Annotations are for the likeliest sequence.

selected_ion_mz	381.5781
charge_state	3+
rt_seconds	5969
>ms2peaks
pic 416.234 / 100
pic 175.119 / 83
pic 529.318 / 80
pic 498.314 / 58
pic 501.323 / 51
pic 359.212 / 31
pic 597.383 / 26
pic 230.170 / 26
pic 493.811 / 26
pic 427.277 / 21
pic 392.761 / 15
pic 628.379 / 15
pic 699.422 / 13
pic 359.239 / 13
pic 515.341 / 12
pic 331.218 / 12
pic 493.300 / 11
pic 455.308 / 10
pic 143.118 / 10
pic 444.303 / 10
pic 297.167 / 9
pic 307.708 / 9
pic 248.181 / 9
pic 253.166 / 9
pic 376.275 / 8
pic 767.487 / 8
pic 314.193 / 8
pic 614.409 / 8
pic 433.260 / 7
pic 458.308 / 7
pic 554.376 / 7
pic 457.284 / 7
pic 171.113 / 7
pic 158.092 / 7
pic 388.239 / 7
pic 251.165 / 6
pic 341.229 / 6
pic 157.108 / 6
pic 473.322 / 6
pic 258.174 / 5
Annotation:
143.118 int GI-CO
157.108 y1-H2O
158.092 y1-NH3
171.113 int GI
175.119 y1
230.170 cleaved tag
258.174 y4²⁺
307.708 y5²⁺
314.193 y2-NH3
331.218 y2
341.229 int ALR
359.212 b1
388.239 a2
392.761 y7²⁺
416.234 b2
427.277 y3-NH3
444.303 y3
498.314 y4-NH3
501.323 a3
515.341 y4
529.318 b3
597.383 y5-NH3
614.409 y5
699.422 b5
767.487 y7-NH3
Possible sequences:
1. (tmt)-EGIVALRR (99%)
Precursor mass error: -0.8 ppm
Share of listed intensity explained: 80%
Bonds covered: 7 of 7
Protein match: T-complex protein 1 subunit zeta (CCT6A, P40227)
Residues: 308-315
Organism: Homo sapiens

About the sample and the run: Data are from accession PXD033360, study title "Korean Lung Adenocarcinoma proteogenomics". The biological material was derived from Homo sapiens. Proteolytic enzyme: trypsin. Instrument: Q Exactive; fragmentation: HCD.